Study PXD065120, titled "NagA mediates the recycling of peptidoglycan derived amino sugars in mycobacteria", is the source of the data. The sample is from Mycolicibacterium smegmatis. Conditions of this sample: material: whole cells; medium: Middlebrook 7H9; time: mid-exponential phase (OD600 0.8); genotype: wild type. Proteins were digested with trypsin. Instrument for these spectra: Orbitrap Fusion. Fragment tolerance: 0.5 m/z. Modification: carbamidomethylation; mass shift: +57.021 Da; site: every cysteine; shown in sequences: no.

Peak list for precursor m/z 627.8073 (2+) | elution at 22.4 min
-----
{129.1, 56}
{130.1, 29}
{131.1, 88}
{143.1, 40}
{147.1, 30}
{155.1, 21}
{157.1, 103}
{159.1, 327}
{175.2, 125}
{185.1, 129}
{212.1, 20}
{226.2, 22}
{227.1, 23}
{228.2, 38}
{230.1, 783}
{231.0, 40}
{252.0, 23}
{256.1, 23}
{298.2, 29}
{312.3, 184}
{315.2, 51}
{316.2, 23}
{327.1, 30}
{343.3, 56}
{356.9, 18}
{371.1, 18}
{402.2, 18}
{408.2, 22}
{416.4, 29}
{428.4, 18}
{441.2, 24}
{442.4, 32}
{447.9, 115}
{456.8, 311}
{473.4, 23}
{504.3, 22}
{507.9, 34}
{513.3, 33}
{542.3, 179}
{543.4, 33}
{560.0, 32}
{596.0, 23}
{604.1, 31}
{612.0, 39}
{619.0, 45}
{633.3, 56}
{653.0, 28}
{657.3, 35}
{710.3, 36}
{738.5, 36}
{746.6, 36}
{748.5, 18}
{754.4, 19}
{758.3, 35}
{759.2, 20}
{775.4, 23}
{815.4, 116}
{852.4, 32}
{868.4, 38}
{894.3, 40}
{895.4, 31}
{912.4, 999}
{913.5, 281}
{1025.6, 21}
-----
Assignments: a2+ = 131.1, y1-H2O+ = 157.1, b2+ = 159.1, y1+ = 175.2, b3-H2O+ = 212.1, b3+ = 230.1, y2+ = 312.3, a4+ = 315.2, b4+ = 343.3, y7++ = 408.2, y3+ = 441.2, y8-H2O++ = 447.9, y8++ = 456.8, y9++ = 513.3, y4+ = 542.3, y4+ isotope = 543.4, y5+ = 657.3, y6+ = 758.3, y6+ isotope = 759.2, y7+ = 815.4, y8+ = 912.4, y8+ isotope = 913.5, y9+ = 1025.6
Likeliest peptide: SAALPGTDTEHR (prob. 99%)
Monoisotopic mass: 1253.6000 Da; Backbone bonds with an ion: 10 of 11; Order not fixed by the main ion series: S1-A2